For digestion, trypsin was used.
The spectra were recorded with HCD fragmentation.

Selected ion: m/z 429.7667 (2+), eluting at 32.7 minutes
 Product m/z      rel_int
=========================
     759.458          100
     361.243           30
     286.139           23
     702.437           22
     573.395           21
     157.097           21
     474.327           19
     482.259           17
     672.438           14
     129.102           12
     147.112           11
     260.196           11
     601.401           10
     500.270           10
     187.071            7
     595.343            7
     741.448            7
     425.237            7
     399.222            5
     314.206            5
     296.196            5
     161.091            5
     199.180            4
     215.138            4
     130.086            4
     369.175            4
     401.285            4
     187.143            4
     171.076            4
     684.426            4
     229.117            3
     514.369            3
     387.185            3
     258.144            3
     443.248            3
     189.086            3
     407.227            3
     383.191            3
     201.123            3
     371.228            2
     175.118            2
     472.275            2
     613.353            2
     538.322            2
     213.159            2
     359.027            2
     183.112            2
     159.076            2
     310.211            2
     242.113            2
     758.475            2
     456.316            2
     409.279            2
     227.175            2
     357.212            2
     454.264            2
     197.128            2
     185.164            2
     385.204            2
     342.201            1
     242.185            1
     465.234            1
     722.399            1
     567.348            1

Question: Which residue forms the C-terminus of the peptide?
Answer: That is lysine (K).

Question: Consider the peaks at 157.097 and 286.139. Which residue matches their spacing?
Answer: The interval measures 129.042 and matches glutamine (Q) with deamidation, residue mass 129.043.

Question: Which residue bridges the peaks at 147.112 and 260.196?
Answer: Observed difference: 113.084. Matching residue: leucine or isoleucine (L/I). Residue mass: 113.084.

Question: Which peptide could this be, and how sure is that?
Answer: VGQ[Deamidated]VITIK
Confidence in the match: 99%

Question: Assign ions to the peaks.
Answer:
759.458  y7
361.243  y3
286.139  b3
702.437  y6
573.395  y5
157.097  b2
474.327  y4
129.102  a2
147.112  y1
260.196  y2
187.071  GQ[Deamidated] internal
741.448  y7-H2O
399.222  GQ[Deamidated]VI internal
314.206  VIT internal
296.196  VIT-H2O internal
215.138  IT internal
130.086  y1-NH3
187.143  IT-CO internal
684.426  y6-H2O
229.117  Q[Deamidated]V internal
258.144  a3
443.248  Q[Deamidated]VIT internal
201.123  Q[Deamidated]V-CO internal
371.228  y7-H2O^2+
213.159  VI internal
159.076  GQ[Deamidated]-CO internal
456.316  y4-H2O
357.212  a4
197.128  IT-H2O internal
185.164  VI-CO internal
385.204  b4
342.201  Q[Deamidated]VI internal
242.185  y2-H2O

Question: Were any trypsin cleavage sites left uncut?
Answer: It has none.

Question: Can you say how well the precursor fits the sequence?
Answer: The m/z should be 429.7684 in theory, so the error is -3.9 ppm.